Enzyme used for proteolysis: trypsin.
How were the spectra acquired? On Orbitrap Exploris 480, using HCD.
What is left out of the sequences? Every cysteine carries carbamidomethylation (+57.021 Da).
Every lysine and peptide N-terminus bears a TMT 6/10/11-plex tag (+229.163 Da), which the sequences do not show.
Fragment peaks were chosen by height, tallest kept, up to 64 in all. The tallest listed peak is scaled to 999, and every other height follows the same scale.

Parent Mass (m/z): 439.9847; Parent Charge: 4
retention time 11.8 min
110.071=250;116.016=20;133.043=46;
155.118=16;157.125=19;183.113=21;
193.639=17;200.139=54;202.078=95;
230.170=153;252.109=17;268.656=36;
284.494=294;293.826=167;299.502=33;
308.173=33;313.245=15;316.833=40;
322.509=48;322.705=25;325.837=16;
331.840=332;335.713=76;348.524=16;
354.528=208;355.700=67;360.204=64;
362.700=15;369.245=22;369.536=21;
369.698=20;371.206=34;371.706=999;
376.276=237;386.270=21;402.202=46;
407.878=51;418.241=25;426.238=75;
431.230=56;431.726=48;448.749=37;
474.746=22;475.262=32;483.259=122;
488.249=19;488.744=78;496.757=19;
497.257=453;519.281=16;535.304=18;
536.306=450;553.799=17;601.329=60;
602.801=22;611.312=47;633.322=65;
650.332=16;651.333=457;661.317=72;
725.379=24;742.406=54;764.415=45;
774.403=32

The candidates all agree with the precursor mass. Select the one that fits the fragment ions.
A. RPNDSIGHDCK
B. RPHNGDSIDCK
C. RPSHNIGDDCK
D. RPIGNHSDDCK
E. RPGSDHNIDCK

It's E: RPGSDHNIDCK.

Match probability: 99%
Fragment matches:
371.706 → b5^2+
651.333 → y3
497.257 → b7^2+
536.306 → y2
331.840 → b7^3+
110.071 → Imm-H
376.276 → y1
293.826 → b6^3+
230.170 → cleaved tag
488.744 → b7-NH3^2+
633.322 → y3-H2O
431.230 → b6-H2O^2+
742.406 → b5
407.878 → b9^3+
431.726 → b6-NH3^2+
611.312 → b9^2+
133.043 → Imm-C(cam)
764.415 → y4
268.656 → y2^2+
725.379 → b5-NH3
602.801 → b9-NH3^2+
369.536 → b8^3+
386.270 → b1
488.249 → b7-H2O^2+
193.639 → b1^2+
252.109 → HN internal
553.799 → b8^2+
519.281 → y2-NH3
362.700 → b5-H2O^2+